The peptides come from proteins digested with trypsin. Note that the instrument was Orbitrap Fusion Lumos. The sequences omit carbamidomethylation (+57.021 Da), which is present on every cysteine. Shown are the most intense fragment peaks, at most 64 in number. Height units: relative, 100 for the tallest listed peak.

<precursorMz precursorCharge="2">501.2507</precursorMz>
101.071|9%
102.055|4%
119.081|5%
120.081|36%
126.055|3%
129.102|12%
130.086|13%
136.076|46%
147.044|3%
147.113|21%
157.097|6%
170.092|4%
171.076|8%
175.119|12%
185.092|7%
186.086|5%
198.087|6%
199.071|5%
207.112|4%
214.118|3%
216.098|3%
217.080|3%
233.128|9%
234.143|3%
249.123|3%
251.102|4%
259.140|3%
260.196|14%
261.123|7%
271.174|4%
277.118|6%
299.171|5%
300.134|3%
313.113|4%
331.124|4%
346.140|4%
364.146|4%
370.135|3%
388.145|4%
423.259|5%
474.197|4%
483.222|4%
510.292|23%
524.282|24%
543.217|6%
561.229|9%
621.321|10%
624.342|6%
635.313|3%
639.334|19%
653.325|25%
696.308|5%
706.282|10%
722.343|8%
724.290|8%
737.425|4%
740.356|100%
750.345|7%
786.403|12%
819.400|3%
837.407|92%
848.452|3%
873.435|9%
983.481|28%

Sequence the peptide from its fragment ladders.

The uncharged mass of the precursor at m/z 501.2507 (2+) is 1000.487 Da.

The y ladder begins at 19.018 (water plus a proton) and is read from the C-terminus:
y1 147.113: +128.095 = K
y2 260.196: +113.083 = L/I
y3 423.259: +163.063 = Y
y4 510.292: +87.033 = S
y5 639.334: +129.042 = E
y6 786.403: +147.069 = F
y7 873.435: +87.032 = S
Beyond the last y ion, up to the whole peptide (MH+): 128.06 = Q

Peptide match QSFESYLK; calc. mass 1000.487 Da. Telling L from I takes more than these masses.

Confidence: very high, 99%
Fragment ions: y1+ = 147.113, y2+ = 260.196, y3+ = 423.259, y4+ = 510.292, y5+ = 639.334, y6+ = 786.403, y7+ = 873.435, b2+ = 216.098, y1-H2O+ = 129.102, y1-NH3+ = 130.086, y5-H2O+ = 621.321, b2-H2O+ = 198.087, b2-NH3+ = 199.071, b3-NH3+ = 346.140, b4-H2O+ = 474.197, b5-H2O+ = 561.229, b6-H2O+ = 724.290, a1+ = 101.071, Imm-E = 102.055, Imm-F = 120.081, Imm-Y = 136.076